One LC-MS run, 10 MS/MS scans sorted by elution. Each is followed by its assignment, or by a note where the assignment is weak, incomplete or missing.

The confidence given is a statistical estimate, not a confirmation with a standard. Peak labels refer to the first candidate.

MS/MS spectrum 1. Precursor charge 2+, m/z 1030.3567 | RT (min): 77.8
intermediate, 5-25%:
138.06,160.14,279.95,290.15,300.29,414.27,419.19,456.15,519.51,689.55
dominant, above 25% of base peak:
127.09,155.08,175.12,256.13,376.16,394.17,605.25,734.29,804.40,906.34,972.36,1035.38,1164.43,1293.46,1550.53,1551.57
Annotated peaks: 127.09 is a2; 155.08 is b2; 175.12 is y1; 256.13 is b3; 290.15 is y2; 419.19 is y3; 605.25 is y5; 734.29 is y6; 906.34 is y8; 1035.38 is y9; 1164.43 is y10; 1293.46 is y11; 1550.53 is y13
Sequences that fit:
1. GPTSS[Phospho]PC[Carbamidomethyl]EEEGDEGEEDR	likely, 75%
2. GPTS[Phospho]SPC[Carbamidomethyl]EEEGDEGEEDR	long shot, 20%
The doubt is over which residue is modified.

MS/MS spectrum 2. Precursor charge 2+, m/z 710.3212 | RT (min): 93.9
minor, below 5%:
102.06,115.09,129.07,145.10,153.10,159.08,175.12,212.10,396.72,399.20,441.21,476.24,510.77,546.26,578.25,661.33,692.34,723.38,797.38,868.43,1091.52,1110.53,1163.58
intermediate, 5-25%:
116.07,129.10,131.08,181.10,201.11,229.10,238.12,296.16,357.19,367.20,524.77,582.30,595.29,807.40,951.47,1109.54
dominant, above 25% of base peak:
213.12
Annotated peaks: 116.07 is y1; 131.08 is a2; 159.08 is b2; 201.11 is internal PM-CO; 212.10 is internal PN; 213.12 is y2; 229.10 is internal PM; 238.12 is b3-H2O; 296.16 is y3-H3PO4; 357.19 is internal PMK; 367.20 is y4-H3PO4; 441.21 is internal PNTQ; 582.30 is y11-H3PO4++; 595.29 is b6-NH3; 661.33 is parent-H3PO4++; 807.40 is y8-H3PO4; 1109.54 is b11-H3PO4; 1163.58 is y11-H3PO4
Sequences that fit:
1. GTPMKPNTQAT[Phospho]PP	very likely, 95%
Modified residues: phosphorylation on T11 | Theoretical neutral mass: 1418.6265 Da | Precursor mass error: +0.9 ppm

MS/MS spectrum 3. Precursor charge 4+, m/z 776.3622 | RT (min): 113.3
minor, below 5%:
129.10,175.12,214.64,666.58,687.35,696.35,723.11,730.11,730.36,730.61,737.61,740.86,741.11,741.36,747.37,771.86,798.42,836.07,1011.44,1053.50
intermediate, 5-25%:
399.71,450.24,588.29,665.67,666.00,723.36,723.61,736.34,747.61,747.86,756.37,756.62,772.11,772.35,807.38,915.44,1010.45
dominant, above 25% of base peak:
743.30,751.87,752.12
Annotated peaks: 175.12 is y1; 214.64 is y3++; 399.71 is y7++; 450.24 is y8++; 588.29 is y10++; 665.67 is y17+++; 696.35 is b12-H3PO4++; 736.34 is b12-H2O++; 751.87 is parent-H3PO4++++; 752.12 is parent-H3PO4++++ M+1; 771.86 is parent-H2O++++; 772.11 is parent-NH3++++; 798.42 is y7; 807.38 is y14++; 915.44 is b16-H3PO4++; 1010.45 is b9-H3PO4; 1053.50 is b18-H3PO4++
Sequences that fit:
1. DLDRPESQS[Phospho]PKRPPEDFETPSGERPR	likely, 70%
2. DLDRPES[Phospho]QSPKRPPEDFETPSGERPR	long shot, 15%
The doubt is over which residue is modified.

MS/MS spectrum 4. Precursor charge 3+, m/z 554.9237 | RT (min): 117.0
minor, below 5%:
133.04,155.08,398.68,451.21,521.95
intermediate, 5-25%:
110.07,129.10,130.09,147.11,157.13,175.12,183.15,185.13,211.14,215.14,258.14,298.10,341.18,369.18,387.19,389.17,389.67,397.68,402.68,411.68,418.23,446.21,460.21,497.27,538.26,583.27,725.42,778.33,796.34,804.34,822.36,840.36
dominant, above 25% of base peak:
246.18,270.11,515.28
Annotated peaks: 110.07 is imm(H); 129.10 is y1-H2O; 130.09 is y1-NH3; 133.04 is imm(C(cam)); 147.11 is y1; 155.08 is internal PG; 157.13 is a2; 183.15 is internal PL-CO; 185.13 is b2; 211.14 is internal PL; 246.18 is y2; 258.14 is y5++; 270.11 is internal PGD; 298.10 is internal C[Carbamidomethyl]H; 369.18 is internal PGDV; 418.23 is y4; 497.27 is y5-H2O; 515.28 is y5; 583.27 is b5; 725.42 is y7; 840.36 is b8-H3PO4
Sequences that fit:
1. ALC[Carbamidomethyl]HTTSS[Phospho]PLPGDVK	likely, 70%
2. ALC[Carbamidomethyl]HTTS[Phospho]SPLPGDVK	long shot, 20%
3. ALC[Carbamidomethyl]HTT[Phospho]SSPLPGDVK	long shot, 10%
The doubt is over which residue is modified.

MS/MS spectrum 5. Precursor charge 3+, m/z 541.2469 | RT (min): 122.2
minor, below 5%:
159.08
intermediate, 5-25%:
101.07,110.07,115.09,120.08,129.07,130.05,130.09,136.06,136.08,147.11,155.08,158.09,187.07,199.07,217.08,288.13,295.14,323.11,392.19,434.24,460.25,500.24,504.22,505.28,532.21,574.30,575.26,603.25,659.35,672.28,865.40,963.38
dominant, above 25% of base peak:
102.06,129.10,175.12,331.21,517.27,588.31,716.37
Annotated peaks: 101.07 is internal GA-CO; 102.06 is imm(E); 129.07 is internal GA; 155.08 is internal PG; 158.09 is y1-NH3; 159.08 is internal EG-CO; 175.12 is y1; 187.07 is internal EG; 199.07 is internal SE-H2O; 217.08 is internal SE; 295.14 is b4-H3PO4; 331.21 is y3; 392.19 is b5-H3PO4; 460.25 is y4; 500.24 is y5-NH3; 505.28 is b6-H3PO4; 517.27 is y5; 532.21 is internal PGS[Phospho]PL; 575.26 is a6; 588.31 is y6; 603.25 is b6; 659.35 is y7; 672.28 is b7-H2O; 716.37 is y8; 865.40 is b10-H3PO4; 963.38 is b10
Sequences that fit:
1. APGS[Phospho]PLSSEGAAGEGVR	near certain, 98%
Modified residues: phosphorylation on S4 | Theoretical neutral mass: 1620.7145 Da | Precursor mass error: +2.7 ppm

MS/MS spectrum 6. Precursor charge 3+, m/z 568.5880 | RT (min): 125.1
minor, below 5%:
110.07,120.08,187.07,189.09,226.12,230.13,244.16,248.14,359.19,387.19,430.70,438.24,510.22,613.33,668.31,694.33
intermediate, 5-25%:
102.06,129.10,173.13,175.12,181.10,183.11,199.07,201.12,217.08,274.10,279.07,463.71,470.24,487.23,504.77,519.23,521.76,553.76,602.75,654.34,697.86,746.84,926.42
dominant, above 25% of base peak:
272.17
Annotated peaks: 102.06 is imm(E); 173.13 is a2; 175.12 is y1; 183.11 is b2-H2O; 187.07 is internal EG; 189.09 is internal SE-CO; 199.07 is internal SE-H2O; 201.12 is b2; 217.08 is internal SE; 272.17 is y2; 274.10 is internal SEG; 279.07 is internal PT[Phospho]; 359.19 is a4; 387.19 is b4; 463.71 is y7++; 553.76 is y9-H3PO4++; 602.75 is y9++; 746.84 is y13-H3PO4++; 926.42 is y7
Sequences that fit:
1. ISEGLPT[Phospho]PTKM[Oxidation]T[Phospho]PR	very likely, 90%
2. ISEGLPT[Phospho]PT[Phospho]KM[Oxidation]TPR	long shot, 5%
The doubt is over which residue is modified.
Modified residues: phosphorylation on T7, oxidation on M11 and phosphorylation on T12 | Theoretical neutral mass: 1702.7402 Da | Precursor mass error: +1.1 ppm

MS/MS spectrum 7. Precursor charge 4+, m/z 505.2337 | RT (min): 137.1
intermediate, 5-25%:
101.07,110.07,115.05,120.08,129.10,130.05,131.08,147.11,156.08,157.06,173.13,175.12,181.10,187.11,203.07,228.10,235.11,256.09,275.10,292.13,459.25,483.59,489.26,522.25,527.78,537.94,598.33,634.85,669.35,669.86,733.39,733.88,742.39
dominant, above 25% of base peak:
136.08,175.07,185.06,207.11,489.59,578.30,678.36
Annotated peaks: 101.07 is imm(Q); 110.07 is imm(H); 136.08 is imm(Y); 175.07 is a2; 175.12 is y1; 185.06 is b2-H2O; 203.07 is b2; 207.11 is internal AY-CO; 235.11 is internal AY; 256.09 is b3-H2O; 292.13 is internal YQ; 459.25 is y8-H3PO4++; 527.78 is y9-H3PO4++; 578.30 is y10-H3PO4++; 598.33 is y6-H3PO4; 634.85 is y11-H3PO4++; 678.36 is y12-H3PO4++; 742.39 is y13-H3PO4++
Sequences that fit:
1. DSAYQSITHYRPVS[Phospho]ASR	toss-up, 60%
2. DSAYQSITHYRPVSAS[Phospho]R	toss-up, 40%
The doubt is over which residue is modified.

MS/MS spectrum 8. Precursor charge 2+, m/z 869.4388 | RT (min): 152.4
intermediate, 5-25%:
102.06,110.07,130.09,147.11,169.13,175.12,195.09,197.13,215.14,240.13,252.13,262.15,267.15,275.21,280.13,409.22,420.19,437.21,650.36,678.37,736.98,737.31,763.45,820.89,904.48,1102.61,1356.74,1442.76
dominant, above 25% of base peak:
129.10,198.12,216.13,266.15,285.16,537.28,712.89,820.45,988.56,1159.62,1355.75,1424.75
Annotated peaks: 169.13 is internal PV-CO; 175.12 is y1; 197.13 is internal PV; 198.12 is b2-H2O; 216.13 is b2; 262.15 is y2; 285.16 is b3-H3PO4; 409.22 is y3; 537.28 is y4; 650.36 is y5; 678.37 is y12++; 712.89 is y13-H3PO4++; 763.45 is y6; 820.45 is parent-H3PO4++; 988.56 is y8; 1102.61 is y9; 1159.62 is y10; 1355.75 is y12
Sequences that fit:
1. SKS[Phospho]PVGNPQLIQFSR	near certain, 99%
Modified residues: phosphorylation on S3 | Theoretical neutral mass: 1736.8611 Da | Precursor mass error: +1.1 ppm

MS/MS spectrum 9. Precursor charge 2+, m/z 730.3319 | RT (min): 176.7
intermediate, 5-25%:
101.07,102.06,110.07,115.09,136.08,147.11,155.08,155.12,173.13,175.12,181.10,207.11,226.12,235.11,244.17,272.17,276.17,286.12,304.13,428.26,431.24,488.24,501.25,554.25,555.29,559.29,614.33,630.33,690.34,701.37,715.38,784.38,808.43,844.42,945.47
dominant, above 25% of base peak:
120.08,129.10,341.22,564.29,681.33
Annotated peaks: 102.06 is imm(E); 120.08 is imm(F); 129.10 is y1-H2O; 147.11 is y1; 207.11 is a2; 235.11 is b2; 244.17 is y2; 304.13 is b3-H3PO4; 341.22 is y3; 501.25 is y4; 564.29 is y10-H3PO4++; 614.33 is y5; 715.38 is y6; 844.42 is y7; 945.47 is y8
Sequences that fit:
1. FSS[Phospho]LTETLC[Carbamidomethyl]PPK	near certain, 98%
Modified residues: phosphorylation on S3 and carbamidomethylation on C9 | Theoretical neutral mass: 1458.6466 Da | Precursor mass error: +1.8 ppm

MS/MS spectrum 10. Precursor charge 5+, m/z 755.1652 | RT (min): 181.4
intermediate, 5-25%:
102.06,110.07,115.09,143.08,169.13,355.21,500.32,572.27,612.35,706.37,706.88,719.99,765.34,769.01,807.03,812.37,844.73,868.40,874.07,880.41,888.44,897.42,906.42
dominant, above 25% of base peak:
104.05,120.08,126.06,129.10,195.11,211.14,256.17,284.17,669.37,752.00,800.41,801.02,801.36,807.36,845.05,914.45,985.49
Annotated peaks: 102.06 is imm(E); 104.05 is imm(M); 110.07 is imm(H); 115.09 is a2; 120.08 is imm(F); 129.10 is y1-H2O; 143.08 is b2; 195.11 is internal PP; 211.14 is internal IP; 256.17 is b3; 284.17 is y2; 355.21 is y3; 612.35 is y6; 669.37 is y7; 800.41 is y8; 897.42 is y9-NH3; 914.45 is y9; 985.49 is y10
Sequences that fit:
1. AAIPPPVYEEQDRPRS[Phospho]PTGPSNSFLANMGGTVAHK	toss-up, 50%
2. AAIPPPVYEEQDRPRSPTGPS[Phospho]NSFLANMGGTVAHK	long shot, 15%
3. AAIPPPVYEEQDRPRSPTGPSNS[Phospho]FLANMGGTVAHK	long shot, 15%
4. AAIPPPVYEEQDRPRSPT[Phospho]GPSNSFLANMGGTVAHK	long shot, 10%
The doubt is over which residue is modified.

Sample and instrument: Species of origin: Homo sapiens. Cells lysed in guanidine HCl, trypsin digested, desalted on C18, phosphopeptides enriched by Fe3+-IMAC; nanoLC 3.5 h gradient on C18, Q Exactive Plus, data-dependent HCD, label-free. Sample conditions: health: multiple myeloma; strain: AMO-1; extract: phosphopeptide enrichment (Fe3+-IMAC). For digestion, trypsin was used. Mass spectrometer Q Exactive Plus, fragmentation HCD.